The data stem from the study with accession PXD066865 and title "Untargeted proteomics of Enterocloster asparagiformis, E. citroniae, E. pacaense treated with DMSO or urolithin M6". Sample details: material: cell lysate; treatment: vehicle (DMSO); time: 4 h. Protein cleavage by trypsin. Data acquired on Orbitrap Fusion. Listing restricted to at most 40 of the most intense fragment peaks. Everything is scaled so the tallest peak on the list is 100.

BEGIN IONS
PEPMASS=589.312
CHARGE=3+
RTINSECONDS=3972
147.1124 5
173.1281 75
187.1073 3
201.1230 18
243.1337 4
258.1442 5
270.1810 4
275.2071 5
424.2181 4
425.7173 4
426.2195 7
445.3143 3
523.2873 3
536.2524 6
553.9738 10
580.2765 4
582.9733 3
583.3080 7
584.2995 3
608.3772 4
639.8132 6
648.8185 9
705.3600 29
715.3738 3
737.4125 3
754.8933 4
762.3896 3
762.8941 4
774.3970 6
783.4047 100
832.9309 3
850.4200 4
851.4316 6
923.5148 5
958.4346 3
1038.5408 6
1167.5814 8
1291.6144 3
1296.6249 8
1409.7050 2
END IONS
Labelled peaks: 147.1124 y1; 173.1281 a2; 201.1230 b2; 243.1337 internal IE; 258.1442 b3; 270.1810 internal GVI; 275.2071 y2; 445.3143 y4; 583.3080 p-H2O+++; 584.2995 y9++; 608.3772 y5; 639.8132 y10-H2O++; 648.8185 y10++; 705.3600 y11++; 737.4125 y6; 754.8933 y12++; 774.3970 y13-H2O++; 783.4047 y13++; 832.9309 y14++; 923.5148 y7; 1038.5408 y8; 1167.5814 y9; 1296.6249 y10; 1409.7050 y11
Sequences that fit:
#1 TVGVIEEDK(+58.01)EYGIKK	75%
Neutral mass: 1764.914 Da